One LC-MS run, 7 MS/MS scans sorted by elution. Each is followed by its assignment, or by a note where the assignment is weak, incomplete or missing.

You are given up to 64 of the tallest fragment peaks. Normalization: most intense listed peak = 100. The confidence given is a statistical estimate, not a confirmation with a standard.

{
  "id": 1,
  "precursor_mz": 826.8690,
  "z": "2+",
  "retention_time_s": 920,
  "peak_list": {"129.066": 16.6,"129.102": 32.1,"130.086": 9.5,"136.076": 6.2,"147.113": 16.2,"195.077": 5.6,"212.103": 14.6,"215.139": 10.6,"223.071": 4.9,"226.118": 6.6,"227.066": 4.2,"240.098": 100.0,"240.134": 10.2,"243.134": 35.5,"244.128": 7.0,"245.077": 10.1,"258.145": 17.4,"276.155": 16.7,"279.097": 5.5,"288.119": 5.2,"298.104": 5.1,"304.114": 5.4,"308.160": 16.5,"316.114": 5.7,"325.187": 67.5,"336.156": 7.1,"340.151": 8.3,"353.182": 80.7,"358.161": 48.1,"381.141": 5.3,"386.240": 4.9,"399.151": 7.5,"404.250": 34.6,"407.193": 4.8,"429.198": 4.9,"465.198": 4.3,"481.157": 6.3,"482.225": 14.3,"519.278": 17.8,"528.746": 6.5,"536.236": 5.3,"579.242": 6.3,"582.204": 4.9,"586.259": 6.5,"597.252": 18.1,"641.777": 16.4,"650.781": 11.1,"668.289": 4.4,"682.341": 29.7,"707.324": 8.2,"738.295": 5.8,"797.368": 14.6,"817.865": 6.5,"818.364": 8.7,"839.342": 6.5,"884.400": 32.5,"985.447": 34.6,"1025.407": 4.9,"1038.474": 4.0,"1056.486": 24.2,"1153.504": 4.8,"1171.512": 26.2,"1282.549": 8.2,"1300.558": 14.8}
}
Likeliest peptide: [Gln->pyro-Glu]-QQIEDATSDYDKEK
Probability: 99%
Chemical formula: C69H105N17O30
Monoisotopic mass: 1651.7213 Da
Explained intensity: 92%
Measured neutral mass: 1651.723 Da
Fragment annotation: y(1) 147.113, y(2) 276.155, y(3) 404.250, y(4) 519.278, y(5) 682.341, y(6) 797.368, y(7) 884.400, y(8) 985.447, y(9) 1056.486, y(9)^2 528.746, y(10) 1171.512, y(10)^2 586.259, y(11) 1300.558, y(11)^2 650.781, y(12)^2 707.324, b(2) 240.098, b(3) 353.182, b(4) 482.225, b(5) 597.252, b(6) 668.289, y(1)-H2O 129.102, y(1)-NH3 130.086, y(2)-H2O 258.145, y(3)-H2O 386.240, y(9)-H2O 1038.474, y(10)-H2O 1153.504, y(11)-H2O 1282.549, y(11)-H2O^2 641.777, b(2)-NH3 223.071, b(3)-NH3 336.156, b(4)-NH3 465.198, b(5)-H2O 579.242, b(8)-NH3 839.342, a(2) 212.103, a(3) 325.187, parent-H2O^2 817.865, int IE-CO 215.139, int ED-H2O 227.066, int IE 243.134, int DK 244.128, int ED 245.077, int DY 279.097, int DAT 288.119, int EDA-H2O 298.104, int TSD 304.114, int EDA 316.114, int IED-H2O 340.151, int IED 358.161, int YDK 407.193, int IEDA 429.198, int SDYD 481.157, int YDKE 536.236, immonium Y 136.076, parent-H2O^2 13C 818.364

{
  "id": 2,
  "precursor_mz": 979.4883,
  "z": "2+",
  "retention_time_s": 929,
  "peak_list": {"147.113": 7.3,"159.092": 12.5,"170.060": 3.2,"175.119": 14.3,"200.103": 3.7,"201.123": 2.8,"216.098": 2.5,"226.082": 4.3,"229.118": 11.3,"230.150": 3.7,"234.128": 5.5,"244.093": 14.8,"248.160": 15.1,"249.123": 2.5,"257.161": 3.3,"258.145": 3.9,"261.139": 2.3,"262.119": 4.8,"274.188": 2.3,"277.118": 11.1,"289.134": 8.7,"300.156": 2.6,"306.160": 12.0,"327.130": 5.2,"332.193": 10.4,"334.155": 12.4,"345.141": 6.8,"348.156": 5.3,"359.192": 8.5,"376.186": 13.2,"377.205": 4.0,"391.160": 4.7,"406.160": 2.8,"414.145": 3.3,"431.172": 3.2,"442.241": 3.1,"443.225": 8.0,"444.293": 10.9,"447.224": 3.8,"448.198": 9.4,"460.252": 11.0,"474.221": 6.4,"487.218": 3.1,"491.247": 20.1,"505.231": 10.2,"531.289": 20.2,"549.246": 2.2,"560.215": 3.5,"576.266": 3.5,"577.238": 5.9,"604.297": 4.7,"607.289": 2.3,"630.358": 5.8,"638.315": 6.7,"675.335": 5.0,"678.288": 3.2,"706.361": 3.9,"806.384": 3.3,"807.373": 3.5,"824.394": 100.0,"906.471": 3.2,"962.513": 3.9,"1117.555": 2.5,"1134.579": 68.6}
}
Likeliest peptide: no confident match
Measured neutral mass: 1956.962 Da

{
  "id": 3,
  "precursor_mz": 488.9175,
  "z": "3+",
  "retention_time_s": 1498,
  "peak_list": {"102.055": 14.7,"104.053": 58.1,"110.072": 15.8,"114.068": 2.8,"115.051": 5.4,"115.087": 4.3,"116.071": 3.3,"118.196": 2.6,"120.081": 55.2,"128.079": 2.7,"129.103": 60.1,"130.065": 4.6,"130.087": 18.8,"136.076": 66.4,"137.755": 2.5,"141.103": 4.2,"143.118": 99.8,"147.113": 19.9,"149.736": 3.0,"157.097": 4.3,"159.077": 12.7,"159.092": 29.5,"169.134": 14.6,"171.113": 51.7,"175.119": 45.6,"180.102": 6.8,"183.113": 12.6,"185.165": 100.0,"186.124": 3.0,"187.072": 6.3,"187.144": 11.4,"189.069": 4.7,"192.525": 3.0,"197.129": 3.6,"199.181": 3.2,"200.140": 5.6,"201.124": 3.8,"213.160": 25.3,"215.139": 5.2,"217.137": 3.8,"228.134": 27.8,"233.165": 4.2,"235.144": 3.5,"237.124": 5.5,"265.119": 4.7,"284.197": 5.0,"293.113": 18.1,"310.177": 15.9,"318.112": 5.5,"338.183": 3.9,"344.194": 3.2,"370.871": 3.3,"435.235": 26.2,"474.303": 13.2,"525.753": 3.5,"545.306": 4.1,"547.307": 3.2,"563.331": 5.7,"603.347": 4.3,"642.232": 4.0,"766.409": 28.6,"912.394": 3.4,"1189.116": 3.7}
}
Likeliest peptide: LGIMGEWDKPYR
Probability: 98%
Chemical formula: C67H101N17O18S
Monoisotopic mass: 1463.7231 Da
Explained intensity: 41%
Measured neutral mass: 1463.731 Da
Fragment annotation: y(1) 175.119, y(2) 338.183, y(3) 435.235, y(4) 563.331, y(8)^2 525.753, b(2) 171.113, b(3) 284.197, a(2) 143.118, int MGE 318.112, immonium E 102.055, immonium M 104.053, immonium Y 136.076, immonium W 159.092

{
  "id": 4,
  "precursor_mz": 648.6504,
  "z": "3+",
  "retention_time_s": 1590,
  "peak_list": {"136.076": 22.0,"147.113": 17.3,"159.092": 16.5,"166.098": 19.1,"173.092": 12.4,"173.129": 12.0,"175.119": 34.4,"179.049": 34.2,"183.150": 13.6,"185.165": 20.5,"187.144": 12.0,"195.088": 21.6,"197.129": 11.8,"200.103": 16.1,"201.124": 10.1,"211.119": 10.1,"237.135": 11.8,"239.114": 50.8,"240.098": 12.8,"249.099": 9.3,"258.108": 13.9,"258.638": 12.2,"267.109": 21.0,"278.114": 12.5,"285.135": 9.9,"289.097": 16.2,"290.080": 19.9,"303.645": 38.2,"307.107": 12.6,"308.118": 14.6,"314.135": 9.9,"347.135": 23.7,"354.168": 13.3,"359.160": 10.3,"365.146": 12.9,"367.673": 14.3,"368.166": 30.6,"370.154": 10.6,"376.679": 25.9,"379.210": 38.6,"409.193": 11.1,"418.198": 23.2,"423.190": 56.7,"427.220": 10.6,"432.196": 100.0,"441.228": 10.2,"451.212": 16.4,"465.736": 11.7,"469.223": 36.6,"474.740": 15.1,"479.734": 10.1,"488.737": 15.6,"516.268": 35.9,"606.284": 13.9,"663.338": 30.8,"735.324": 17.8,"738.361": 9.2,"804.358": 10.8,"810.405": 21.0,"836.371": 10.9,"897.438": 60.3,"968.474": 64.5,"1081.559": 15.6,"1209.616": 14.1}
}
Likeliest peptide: HTMVHEQIASFFHGFR
Probability: 99%
Chemical formula: C89H126N26O22S
Monoisotopic mass: 1942.9261 Da
Explained intensity: 64%
Measured neutral mass: 1942.929 Da
Fragment annotation: y(1) 175.119, y(3) 379.210, y(4) 516.268, y(4)^2 258.638, y(5) 663.338, y(6) 810.405, y(7) 897.438, y(8) 968.474, y(9) 1081.559, y(10) 1209.616, y(12)^2 738.361, b(2) 239.114, b(3) 370.154, b(4) 469.223, b(5) 606.284, b(5)^2 303.645, b(6) 735.324, b(6)^2 368.166, b(7)^2 432.196, b(8)^2 488.737, b(4)-H2O 451.212, b(6)-H2O^2 359.160, b(7)-H2O^2 423.190, b(8)-H2O^2 479.734, a(2) 211.119, a(4) 441.228, int HG 195.088, int VH 237.135, int EQ-H2O 240.098, int HE-H2O 249.099, int EQ 258.108, int HE 267.109, int FH 285.135

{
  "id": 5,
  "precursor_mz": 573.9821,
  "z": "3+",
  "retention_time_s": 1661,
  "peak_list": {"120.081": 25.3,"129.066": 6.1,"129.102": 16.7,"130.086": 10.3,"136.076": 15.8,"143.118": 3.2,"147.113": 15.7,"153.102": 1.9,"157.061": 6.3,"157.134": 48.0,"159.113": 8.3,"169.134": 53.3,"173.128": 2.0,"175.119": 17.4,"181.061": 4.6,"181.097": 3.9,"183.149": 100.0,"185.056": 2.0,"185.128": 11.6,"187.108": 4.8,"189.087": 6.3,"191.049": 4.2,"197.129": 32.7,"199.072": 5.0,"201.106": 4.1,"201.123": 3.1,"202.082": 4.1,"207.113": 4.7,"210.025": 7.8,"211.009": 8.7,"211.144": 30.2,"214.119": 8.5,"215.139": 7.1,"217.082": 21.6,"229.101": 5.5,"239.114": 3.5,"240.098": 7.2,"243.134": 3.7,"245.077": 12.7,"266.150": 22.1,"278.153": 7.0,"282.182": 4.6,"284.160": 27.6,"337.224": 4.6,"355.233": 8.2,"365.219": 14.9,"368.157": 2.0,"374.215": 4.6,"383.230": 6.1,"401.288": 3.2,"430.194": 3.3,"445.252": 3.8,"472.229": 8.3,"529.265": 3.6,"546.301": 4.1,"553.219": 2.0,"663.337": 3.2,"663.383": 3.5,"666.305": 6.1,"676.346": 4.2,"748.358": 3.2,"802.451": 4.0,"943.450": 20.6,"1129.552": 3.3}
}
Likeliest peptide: unknown
Measured neutral mass: 1718.924 Da

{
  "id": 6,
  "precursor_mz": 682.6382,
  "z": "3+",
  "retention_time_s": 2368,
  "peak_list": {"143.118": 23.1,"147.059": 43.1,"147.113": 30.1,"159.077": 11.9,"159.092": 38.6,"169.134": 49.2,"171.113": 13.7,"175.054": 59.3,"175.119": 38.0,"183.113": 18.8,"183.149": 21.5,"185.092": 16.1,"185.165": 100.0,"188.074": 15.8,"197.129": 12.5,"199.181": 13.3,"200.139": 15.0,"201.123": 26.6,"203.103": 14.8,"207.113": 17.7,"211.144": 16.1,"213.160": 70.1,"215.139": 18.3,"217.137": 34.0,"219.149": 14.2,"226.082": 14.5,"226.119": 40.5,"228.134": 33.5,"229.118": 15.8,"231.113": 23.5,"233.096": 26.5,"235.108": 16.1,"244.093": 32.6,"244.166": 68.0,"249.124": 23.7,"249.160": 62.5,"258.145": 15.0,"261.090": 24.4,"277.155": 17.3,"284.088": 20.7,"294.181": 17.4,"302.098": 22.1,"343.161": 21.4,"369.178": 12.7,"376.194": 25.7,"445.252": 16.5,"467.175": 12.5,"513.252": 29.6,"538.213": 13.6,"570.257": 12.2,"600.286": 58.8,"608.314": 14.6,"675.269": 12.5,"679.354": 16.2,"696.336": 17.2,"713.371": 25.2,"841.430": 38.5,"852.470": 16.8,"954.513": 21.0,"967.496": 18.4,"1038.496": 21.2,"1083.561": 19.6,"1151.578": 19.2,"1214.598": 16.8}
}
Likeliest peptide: no confident match
Measured neutral mass: 2044.893 Da

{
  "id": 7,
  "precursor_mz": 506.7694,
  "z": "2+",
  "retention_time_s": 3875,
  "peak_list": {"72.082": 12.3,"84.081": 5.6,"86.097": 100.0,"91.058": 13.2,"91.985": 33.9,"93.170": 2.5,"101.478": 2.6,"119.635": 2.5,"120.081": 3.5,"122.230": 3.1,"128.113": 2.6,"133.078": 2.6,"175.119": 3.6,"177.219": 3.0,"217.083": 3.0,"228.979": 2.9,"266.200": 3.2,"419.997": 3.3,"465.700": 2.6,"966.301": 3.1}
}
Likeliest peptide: unassigned
Measured neutral mass: 1011.524 Da

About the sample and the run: The material is from Vibrio anguillarum. Digestion was done with trypsin. The measurements used Q Exactive as the mass spectrometer and HCD for fragmentation.